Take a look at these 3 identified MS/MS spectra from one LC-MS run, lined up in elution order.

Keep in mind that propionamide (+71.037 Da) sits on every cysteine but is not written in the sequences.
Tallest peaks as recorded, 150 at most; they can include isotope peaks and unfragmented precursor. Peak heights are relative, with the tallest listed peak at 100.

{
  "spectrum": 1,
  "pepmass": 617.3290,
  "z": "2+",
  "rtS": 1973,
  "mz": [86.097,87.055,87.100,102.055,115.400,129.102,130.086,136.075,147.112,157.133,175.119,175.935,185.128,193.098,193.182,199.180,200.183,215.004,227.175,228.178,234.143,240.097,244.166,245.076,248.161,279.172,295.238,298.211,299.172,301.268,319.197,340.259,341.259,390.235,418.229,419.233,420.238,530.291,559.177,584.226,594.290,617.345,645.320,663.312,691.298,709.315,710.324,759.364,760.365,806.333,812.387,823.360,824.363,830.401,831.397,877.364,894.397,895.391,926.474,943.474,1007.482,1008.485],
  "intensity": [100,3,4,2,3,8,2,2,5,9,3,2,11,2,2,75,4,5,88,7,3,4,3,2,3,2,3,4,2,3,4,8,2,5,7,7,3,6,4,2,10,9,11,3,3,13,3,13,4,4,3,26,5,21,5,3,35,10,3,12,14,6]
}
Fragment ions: 147.112 [y(1) +K]; 248.161 [y(2) +T]; 319.197 [y(3) +A]; 390.235 [y(4) +A]; 594.290 [y(6) +GM[+15.9949]]; 709.315 [y(7) +N[+0.9840]]; 823.360 [y(8) +N]; 894.397 [y(9) +A]; 1007.482 [y(10) +I]; 227.175 [b(2) +IL]; 340.259 [b(3) +I]; 129.102 [y(1)-H2O]; 130.086 [y(1)-NH3]; 530.291 [y(6)-CH4SO]; 645.320 [y(7)-CH4SO]; 759.364 [y(8)-CH4SO]; 806.333 [y(8)-NH3]; 830.401 [y(9)-CH4SO]; 877.364 [y(9)-NH3]; 199.180 [a(2)]; 157.133 [internal IA-CO]; 185.128 [internal IA]; 298.211 [internal LIA]; 299.172 [internal IAN]; 86.097 [immonium L/I]; 87.055 [immonium N]; 87.100 [immonium L/I M+1]; 200.183 [a(2) M+1]; 228.178 [b(2) M+1]; 341.259 [b(3) M+1]; 710.324 [y(7) M+1]; 760.365 [y(8)-CH4SO M+1]; 824.363 [y(8) M+1]; 831.397 [y(9)-CH4SO M+1]; 1008.485 [y(10) M+1]
First choice: ILIANN[+0.9840]GM[+15.9949]AATK (confident, 99%)

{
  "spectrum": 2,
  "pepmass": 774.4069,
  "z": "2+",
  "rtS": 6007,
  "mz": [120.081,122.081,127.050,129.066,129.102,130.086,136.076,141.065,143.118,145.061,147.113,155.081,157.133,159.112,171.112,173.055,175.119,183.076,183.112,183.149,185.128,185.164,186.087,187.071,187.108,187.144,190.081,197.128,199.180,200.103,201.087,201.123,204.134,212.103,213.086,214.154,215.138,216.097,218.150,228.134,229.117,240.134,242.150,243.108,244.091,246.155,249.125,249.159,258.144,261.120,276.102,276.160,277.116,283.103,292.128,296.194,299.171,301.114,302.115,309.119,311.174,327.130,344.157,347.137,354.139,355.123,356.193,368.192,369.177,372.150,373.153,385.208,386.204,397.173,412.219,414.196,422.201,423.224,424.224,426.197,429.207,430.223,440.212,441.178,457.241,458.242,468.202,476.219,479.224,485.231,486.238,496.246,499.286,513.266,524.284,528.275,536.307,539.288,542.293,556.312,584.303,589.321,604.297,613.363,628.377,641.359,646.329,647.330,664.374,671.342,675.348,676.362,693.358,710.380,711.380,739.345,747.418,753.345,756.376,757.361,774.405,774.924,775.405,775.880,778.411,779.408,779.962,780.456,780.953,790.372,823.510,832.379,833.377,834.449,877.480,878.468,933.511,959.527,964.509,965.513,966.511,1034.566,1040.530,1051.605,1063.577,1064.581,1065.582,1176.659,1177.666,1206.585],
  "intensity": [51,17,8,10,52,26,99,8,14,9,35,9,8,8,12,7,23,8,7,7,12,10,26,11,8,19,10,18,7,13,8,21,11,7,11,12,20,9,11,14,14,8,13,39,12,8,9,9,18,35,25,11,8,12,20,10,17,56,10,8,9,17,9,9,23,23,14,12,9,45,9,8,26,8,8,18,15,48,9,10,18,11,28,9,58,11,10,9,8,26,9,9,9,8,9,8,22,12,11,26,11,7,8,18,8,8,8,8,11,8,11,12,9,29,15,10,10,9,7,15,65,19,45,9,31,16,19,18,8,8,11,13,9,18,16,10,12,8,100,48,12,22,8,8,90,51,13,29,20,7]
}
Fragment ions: 147.113 [y(1) +K]; 276.160 [y(2) +E]; 423.224 [y(3) +F]; 536.307 [y(4) +I]; 664.374 [y(5) +Q]; 778.411 [y(6) +N]; 877.480 [y(7) +V]; 964.509 [y(8) +S]; 1063.577 [y(9) +V]; 1176.659 [y(10) +I]; 187.071 [b(2) +AN[+0.9840]]; 244.091 [b(3) +G]; 372.150 [b(4) +Q]; 485.231 [b(5) +I]; 584.303 [b(6) +V]; 671.342 [b(7) +S]; 129.102 [y(1)-H2O]; 130.086 [y(1)-NH3]; 258.144 [y(2)-H2O]; 354.139 [b(4)-H2O]; 355.123 [b(4)-NH3]; 468.202 [b(5)-NH3]; 216.097 [a(3)]; 344.157 [a(4)]; 457.241 [a(5)]; 556.312 [a(6)]; 774.405 [p 2+]; 299.171 [internal GQI]; 301.114 [internal N[+0.9840]GQ]; 356.193 [internal NQI]; 414.196 [internal N[+0.9840]GQI]; 429.207 [internal SVNQ]; 120.081 [immonium F]; 302.115 [internal N[+0.9840]GQ M+1]; 373.153 [b(4) M+1]; 424.224 [y(3) M+1]; 458.242 [a(5) M+1]; 486.238 [b(5) M+1]; 779.408 [y(6) M+1]; 965.513 [y(8) M+1]; 966.511 [y(8) M+2]; 1064.581 [y(9) M+1]; 1065.582 [y(9) M+2]; 1177.666 [y(10) M+1]
First choice: AN[+0.9840]GQIVSVNQIFEK (fairly confident, 95%)

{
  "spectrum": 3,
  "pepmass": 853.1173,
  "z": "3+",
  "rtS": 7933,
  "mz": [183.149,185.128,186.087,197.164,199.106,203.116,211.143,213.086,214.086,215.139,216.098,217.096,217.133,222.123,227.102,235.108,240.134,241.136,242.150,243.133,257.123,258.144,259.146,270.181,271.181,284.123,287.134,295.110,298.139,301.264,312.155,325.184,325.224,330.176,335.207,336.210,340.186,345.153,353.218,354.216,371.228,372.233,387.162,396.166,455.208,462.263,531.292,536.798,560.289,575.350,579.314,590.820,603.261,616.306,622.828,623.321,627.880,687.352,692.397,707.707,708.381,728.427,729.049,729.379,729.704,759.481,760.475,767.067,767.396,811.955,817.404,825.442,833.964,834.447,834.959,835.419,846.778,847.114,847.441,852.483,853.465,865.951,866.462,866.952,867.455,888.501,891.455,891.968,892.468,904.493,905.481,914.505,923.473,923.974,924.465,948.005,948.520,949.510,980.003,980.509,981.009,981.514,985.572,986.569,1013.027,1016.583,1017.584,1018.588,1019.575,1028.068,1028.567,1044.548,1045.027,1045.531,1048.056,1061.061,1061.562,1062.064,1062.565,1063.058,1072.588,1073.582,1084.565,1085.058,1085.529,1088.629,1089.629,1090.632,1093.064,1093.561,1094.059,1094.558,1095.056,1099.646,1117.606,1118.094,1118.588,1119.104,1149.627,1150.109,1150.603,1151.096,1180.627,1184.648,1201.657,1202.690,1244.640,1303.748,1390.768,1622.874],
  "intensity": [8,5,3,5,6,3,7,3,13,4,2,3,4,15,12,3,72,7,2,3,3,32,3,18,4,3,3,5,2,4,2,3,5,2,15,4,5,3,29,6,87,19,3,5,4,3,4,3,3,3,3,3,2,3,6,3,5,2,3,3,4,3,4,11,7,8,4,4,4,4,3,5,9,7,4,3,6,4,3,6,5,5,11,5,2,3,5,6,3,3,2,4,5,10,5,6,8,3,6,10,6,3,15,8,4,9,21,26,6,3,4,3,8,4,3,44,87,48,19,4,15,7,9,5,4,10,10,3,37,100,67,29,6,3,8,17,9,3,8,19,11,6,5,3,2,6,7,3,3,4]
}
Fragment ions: 462.263 [y(4)]; 575.350 [y(5) +L]; 759.481 [y(7) +AL]; 888.501 [y(8) +E]; 985.572 [y(9) +P]; 627.880 [y(11) 2+ +RL]; 692.397 [y(12) 2+ +E]; 865.951 [y(15) 2+ +M[+15.9949]EA]; 923.473 [y(16) 2+ +D]; 980.003 [y(17) 2+ +I]; 1044.548 [y(18) 2+ +E]; 1093.064 [y(19) 2+ +P]; 258.144 [b(2) +EK]; 371.228 [b(3) +L]; 825.442 [b(7)]; 271.181 [y(2)-NH3]; 833.964 [y(15)-CH4SO 2+]; 1061.061 [y(19)-CH4SO 2+]; 1084.565 [y(19)-NH3 2+]; 240.134 [b(2)-H2O]; 353.218 [b(3)-H2O]; 579.314 [b(5)-H2O]; 846.778 [p-NH3 3+]; 298.139 [internal PEA]; 340.186 [internal LPE]; 241.136 [b(2)-H2O M+1]; 259.146 [b(2) M+1]; 372.233 [b(3) M+1]; 847.114 [p-NH3 3+ M+1]; 923.974 [y(16) 2+ M+1]; 980.509 [y(17) 2+ M+1]; 981.009 [y(17) 2+ M+2]; 981.514 [y(17) 2+ M+3]; 986.569 [y(9) M+1]; 1061.562 [y(19)-CH4SO 2+ M+1]; 1062.064 [y(19)-CH4SO 2+ M+2]; 1062.565 [y(19)-CH4SO 2+ M+3]; 1085.058 [y(19)-NH3 2+ M+1]; 1093.561 [y(19) 2+ M+1]; 1094.059 [y(19) 2+ M+2]; 1094.558 [y(19) 2+ M+3]
First choice: EKLPEIDM[+15.9949]EAERLPEALLSSLR at M+2 (confident, 99%)

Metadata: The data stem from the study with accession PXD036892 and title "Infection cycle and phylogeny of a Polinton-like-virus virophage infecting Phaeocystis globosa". The study isolates and characterises a virophage (PgVV-14T) that co-infects the alga Phaeocystis globosa together with the giant virus PgV-14T. Proteomics was done on purified viral particles, a virophage-only lysate, and infected versus control cells at early, middle and late infection (4, 6 and 8 h). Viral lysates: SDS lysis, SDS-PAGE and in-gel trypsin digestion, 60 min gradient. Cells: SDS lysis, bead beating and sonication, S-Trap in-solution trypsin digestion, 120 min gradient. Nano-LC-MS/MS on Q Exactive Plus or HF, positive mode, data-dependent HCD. Experimental condition: method: Q Exactive HF. Digest: trypsin. The peptide ions were fragmented by HCD.